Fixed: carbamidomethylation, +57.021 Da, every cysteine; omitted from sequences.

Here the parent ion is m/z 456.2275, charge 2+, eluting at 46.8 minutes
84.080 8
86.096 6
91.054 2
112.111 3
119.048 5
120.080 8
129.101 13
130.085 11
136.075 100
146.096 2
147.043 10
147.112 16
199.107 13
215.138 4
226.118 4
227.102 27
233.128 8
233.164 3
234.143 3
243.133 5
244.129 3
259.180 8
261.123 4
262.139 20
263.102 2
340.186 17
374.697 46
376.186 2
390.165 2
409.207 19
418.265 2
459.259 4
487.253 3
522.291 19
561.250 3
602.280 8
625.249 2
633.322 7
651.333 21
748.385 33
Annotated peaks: y1 at 147.11, y2 at 262.14, y3 at 409.21, y4 at 522.29, y5 at 651.33, y6 at 748.39, y6++ at 374.70, b2 at 261.12, b3 at 390.17, y1-H2O at 129.10, y1-NH3 at 130.09, y2-H2O at 244.13, y5-H2O at 633.32, a2 at 233.13, int(PE-CO) at 199.11, int(EL-CO) at 215.14, int(PE) at 227.10, int(EL) at 243.13, int(FD) at 263.10, int(PEL) at 340.19, int(LFD) at 376.19, int(PELF) at 487.25, int(PELFD) at 602.28, imm(K-NH3) at 84.08, imm(L/I) at 86.10, imm(F) at 120.08, imm(Y) at 136.08
Best candidate: YPELFDK (prob. 99%)
Precursor error: -3.5 ppm; Explained intensity: 89%; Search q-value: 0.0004; Observed mass: 910.440 Da; Order not shown by the fragments: none

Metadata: Organism(s): Methanococcus maripaludis. Recorded for this sample: material: Strep-Tactin affinity-purified protein complexes. Proteolysis: trypsin. Acquisition instrument: Orbitrap Fusion Lumos.